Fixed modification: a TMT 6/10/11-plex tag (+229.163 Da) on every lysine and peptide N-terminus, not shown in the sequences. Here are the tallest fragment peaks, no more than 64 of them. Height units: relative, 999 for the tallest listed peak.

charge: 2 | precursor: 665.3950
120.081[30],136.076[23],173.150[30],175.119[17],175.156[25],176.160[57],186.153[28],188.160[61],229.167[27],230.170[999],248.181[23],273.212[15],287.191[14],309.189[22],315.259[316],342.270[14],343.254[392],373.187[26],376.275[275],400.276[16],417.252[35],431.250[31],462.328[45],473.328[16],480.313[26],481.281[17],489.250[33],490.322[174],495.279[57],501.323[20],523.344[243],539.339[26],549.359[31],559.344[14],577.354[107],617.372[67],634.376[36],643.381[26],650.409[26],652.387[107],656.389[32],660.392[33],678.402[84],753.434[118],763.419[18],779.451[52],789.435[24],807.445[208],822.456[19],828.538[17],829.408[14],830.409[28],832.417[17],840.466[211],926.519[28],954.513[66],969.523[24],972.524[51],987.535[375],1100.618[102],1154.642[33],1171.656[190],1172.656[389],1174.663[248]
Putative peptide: IFSTEFK
Est. probability: 0.99
Molecular formula: C58[13C]8H102N10[15N]2O16 | Precursor error: +0.6 ppm | Cleavages seen: 6 of 6 | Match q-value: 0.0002 | Measured neutral mass: 1328.775 Da
Peak annotations: 230.17 (intact tag); 343.25 (b1); 987.54 (y6); 315.26 (a1); 376.28 (y1); 523.34 (y2); 840.47 (y5); 807.45 (b5); 490.32 (b2); 753.43 (y4); 577.35 (b3); 652.39 (y3); 678.40 (b4); 954.51 (b6); 779.45 (a5); 462.33 (a2); 634.38 (y3-18); 660.39 (b4-18); 656.39 (parent-18^2); 549.36 (a3); 120.08 (immonium F); 926.52 (a6); 650.41 (a4); 789.44 (b5-18); 969.52 (y6-18); 822.46 (y5-18); 559.34 (b3-18)

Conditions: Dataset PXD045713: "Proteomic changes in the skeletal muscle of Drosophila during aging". Species of origin: Drosophila melanogaster. Sample details: run type: fraction series; strain: w1118; material: thorax (skeletal muscle), male; mixed conditions: age 1 week and 8 weeks; fraction: 9. Cleavage enzyme: trypsin. The measurements used Orbitrap Fusion as the mass spectrometer and HCD for fragmentation.